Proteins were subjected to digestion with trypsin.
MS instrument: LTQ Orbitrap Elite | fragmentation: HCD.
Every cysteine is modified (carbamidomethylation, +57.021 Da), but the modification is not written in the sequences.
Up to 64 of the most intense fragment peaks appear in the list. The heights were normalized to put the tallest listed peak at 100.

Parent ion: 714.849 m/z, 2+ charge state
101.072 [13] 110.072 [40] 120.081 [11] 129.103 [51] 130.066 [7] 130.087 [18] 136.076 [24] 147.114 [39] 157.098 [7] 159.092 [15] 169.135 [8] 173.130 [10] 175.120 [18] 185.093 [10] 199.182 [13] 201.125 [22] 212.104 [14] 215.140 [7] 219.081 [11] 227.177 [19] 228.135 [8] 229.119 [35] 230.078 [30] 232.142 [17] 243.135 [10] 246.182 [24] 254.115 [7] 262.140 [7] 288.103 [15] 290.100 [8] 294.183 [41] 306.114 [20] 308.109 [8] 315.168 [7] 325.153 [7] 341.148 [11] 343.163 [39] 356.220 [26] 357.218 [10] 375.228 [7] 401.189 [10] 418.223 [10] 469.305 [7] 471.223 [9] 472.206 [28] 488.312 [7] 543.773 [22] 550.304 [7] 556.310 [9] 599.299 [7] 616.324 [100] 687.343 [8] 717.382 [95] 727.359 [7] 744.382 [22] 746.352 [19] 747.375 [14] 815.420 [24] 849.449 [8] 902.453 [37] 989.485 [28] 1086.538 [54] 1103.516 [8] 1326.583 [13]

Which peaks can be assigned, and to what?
{"101.07": "Q immonium", "159.09": "W immonium", "175.12": "y1", "201.13": "a2", "229.12": "b2", "232.14": "y2", "315.17": "a3", "325.15": "b3-H2O", "343.16": "b3", "418.22": "y3", "471.22": "int PSSAQ", "543.77": "y10 2+", "599.30": "y5-NH3", "616.32": "y5", "727.36": "y6-NH3", "744.38": "y6", "815.42": "y7", "902.45": "y8", "989.49": "y9", "1086.54": "y10"}

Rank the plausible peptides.
LDNPSSAQPTWGR
Assignment confidence: high

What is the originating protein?
Eukaryotic translation initiation factor 5B (FUN12, Q5A782), residues 958 to 970.

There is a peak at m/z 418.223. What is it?
Ion y3 is the peak at m/z 418.223: the last 3 residues (WGR), charge 1+.